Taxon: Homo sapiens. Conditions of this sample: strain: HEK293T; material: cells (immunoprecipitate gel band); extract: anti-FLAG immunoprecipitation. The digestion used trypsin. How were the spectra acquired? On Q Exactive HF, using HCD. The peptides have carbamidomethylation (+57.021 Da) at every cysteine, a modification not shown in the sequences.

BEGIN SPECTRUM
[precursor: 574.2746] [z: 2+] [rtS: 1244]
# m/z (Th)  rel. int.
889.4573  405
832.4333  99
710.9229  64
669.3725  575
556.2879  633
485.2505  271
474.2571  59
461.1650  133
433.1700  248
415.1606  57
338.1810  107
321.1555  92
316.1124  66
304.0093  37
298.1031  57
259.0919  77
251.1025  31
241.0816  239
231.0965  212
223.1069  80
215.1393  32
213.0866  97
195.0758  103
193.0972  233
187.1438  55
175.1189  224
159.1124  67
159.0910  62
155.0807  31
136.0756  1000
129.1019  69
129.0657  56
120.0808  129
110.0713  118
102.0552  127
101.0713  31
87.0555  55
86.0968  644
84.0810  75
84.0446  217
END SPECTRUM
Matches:
* EEGYLAFYR | confident, 99%
Mods: none
Monoisotopic mass: 1146.5346 Da
Matched intensity: 76%
Bond coverage: 7 of 8
Protein: Solute carrier family 25 member 33 (SLC25A33, Q9BSK2)
Position in protein: 281-289
Organism: Homo sapiens
Peak identities:
* 136.0756 = immonium Y
* 86.0968 = immonium L/I
* 556.2879 = y(4)
* 669.3725 = y(5)
* 889.4573 = y(7)
* 485.2505 = y(3)
* 241.0816 = b(2)-H2O
* 175.1189 = y(1)
* 84.0446 = immonium E-H2O
* 231.0965 = a(2)
* 461.1650 = b(4)-H2O
* 120.0808 = immonium F
* 102.0552 = a(1)
* 338.1810 = y(2)
* 832.4333 = y(6)
* 321.1555 = y(2)-NH3
* 259.0919 = b(2)
* 316.1124 = b(3)
* 298.1031 = b(3)-H2O